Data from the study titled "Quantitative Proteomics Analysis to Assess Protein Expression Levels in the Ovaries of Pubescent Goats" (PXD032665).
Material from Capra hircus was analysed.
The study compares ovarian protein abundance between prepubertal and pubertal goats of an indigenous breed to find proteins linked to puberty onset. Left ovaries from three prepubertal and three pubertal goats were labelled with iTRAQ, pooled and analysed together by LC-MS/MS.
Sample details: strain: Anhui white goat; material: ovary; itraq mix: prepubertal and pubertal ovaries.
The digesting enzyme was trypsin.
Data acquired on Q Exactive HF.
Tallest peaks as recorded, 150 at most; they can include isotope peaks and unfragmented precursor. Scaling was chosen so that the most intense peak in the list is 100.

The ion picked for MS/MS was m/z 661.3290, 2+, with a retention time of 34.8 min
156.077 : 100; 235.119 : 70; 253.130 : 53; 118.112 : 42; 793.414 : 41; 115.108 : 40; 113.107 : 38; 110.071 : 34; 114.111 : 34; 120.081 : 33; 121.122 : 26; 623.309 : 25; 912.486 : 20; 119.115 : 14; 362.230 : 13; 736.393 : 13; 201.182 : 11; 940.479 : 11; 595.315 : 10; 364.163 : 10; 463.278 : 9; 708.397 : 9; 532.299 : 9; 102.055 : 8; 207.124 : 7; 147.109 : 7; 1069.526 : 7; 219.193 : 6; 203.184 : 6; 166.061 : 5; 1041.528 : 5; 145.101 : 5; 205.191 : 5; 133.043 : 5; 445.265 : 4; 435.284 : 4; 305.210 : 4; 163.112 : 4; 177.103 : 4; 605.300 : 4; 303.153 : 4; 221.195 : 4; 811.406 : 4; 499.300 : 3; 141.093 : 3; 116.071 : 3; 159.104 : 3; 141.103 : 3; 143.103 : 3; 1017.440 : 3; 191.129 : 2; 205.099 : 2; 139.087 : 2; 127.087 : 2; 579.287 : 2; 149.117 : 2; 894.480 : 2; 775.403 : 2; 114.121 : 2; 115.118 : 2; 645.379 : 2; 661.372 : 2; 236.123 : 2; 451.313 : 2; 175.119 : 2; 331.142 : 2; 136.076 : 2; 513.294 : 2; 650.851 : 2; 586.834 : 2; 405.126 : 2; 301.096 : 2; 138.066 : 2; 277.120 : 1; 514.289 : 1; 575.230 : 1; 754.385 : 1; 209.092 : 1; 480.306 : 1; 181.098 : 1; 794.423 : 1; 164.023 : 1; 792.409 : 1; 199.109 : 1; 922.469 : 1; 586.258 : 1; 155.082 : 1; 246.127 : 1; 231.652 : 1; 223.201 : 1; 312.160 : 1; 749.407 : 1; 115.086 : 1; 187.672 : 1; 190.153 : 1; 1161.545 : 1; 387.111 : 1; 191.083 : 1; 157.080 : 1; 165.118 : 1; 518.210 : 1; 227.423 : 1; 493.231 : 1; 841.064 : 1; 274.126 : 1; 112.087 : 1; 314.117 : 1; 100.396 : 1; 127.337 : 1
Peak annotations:
y1 156.08
y2 253.13
y5 586.26
b1 362.23
b2 463.28
b3 623.31
b4 736.39
b5 793.41
b6 940.48
b7 1069.53
y1-H2O 138.07
y2-H2O 235.12
y3-H2O 364.16
b2-H2O 445.27
b3-H2O 605.30
b5-H2O 775.40
b6-H2O 922.47
a2 435.28
a3 595.32
a4 708.40
a6 912.49
a7 1041.53
internal-C[Carbamidomethyl]LG 331.14
Imm-E 102.06
Imm-H 110.07
Imm-C(cam) 133.04
intact tag 305.21
reporter 113.11
reporter 114.11
reporter 114.12
reporter 115.11
reporter 115.12
reporter 118.11
reporter 119.12
reporter 121.12
y1 iso1 157.08
y2-H2O iso1 236.12
b5 iso1 794.42
Candidate: [iTRAQ8plex]-GTC[Carbamidomethyl]LGFEPH
Conf.: very strong, 99%
Close rivals: none close
Elemental formula: C51[13C]7H88N15[15N]O17S; Calculated mass: 1320.6439 Da; Bonds covered: 8 of 8; Measured neutral mass: 1320.643 Da; Specificity: one end was not made by the enzyme